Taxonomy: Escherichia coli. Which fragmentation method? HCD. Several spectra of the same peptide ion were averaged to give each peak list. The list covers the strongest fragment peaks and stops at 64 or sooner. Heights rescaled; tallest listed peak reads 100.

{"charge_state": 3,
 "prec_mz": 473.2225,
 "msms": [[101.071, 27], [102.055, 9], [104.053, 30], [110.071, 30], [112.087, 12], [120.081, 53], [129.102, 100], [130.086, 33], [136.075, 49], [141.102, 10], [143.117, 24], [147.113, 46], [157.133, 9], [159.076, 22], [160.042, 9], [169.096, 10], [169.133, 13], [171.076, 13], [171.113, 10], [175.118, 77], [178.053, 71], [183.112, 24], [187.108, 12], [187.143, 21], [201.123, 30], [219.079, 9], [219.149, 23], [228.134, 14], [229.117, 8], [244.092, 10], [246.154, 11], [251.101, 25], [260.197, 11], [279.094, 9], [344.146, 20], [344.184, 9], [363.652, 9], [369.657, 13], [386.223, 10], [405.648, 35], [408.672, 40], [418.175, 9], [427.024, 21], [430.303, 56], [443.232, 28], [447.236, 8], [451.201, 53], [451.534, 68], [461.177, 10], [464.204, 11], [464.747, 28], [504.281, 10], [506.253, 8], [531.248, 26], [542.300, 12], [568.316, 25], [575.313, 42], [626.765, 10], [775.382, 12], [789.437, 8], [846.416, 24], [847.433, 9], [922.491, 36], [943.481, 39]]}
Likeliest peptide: LDDMPATQHYAR
Certainty: 99%
Modifications: none | Monoisotopic mass: 1416.6456 Da | Bond coverage: 7 of 11 | Protein: Bacteriophage adsorption protein A (nfrA, P31600) | Residues: 693-704 | Species: Escherichia coli
Assigned peaks:
101.071: imm. Q
104.053: imm. M
110.071: imm. H
112.087: imm. R-NH3
136.075: imm. Y
175.118: y_1
201.123: a_2
229.117: b_2
246.154: y_2
344.146: b_3
775.382: y_6
846.416: y_7
847.433: y_7 iso1
943.481: y_8